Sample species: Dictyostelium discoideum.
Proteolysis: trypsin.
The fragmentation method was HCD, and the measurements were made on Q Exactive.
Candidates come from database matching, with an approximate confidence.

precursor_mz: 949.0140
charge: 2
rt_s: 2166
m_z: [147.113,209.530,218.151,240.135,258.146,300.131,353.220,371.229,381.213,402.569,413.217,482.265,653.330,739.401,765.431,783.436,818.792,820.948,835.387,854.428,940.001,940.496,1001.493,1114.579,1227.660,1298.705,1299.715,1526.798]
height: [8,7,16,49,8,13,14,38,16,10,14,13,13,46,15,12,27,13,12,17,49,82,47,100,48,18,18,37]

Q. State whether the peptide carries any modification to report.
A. No, none.

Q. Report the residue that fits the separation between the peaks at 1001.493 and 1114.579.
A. The gap equals 113.086 and corresponds to leucine or isoleucine (L/I), which has a residue mass of 113.084.

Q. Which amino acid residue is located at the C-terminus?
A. Lysine, K.

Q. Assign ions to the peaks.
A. 147.113: y1 +K, 218.151: y2 +A, 381.213: y3 +Y, 482.265: y4 +T, 739.401: y6 +KE, 854.428: y7 +D, 1001.493: y8 +F, 1114.579: y9 +L, 1227.660: y10 +I, 1298.705: y11 +A, 1526.798: y13 +NN, 258.146: b2 +EK, 371.229: b3 +L, 783.436: b7, 240.135: b2-H2O, 353.220: b3-H2O, 653.330: b6-NH3, 765.431: b7-H2O, 940.001: p-H2O^2+, 940.496: p-NH3^2+, 300.131: int(NNA), 413.217: int(LNNA), 1299.715: y11 13C

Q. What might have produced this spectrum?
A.
1. EKLNNAILFDKETYAK - 99%

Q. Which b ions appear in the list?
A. b2, b3 and b7.

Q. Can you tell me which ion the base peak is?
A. The ion y9 accounts for m/z 1114.579: the last 9 residues (LFDKETYAK), charge 1+.

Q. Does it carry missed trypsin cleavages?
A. Cleavage did not occur after K2 and K11; the total is 2.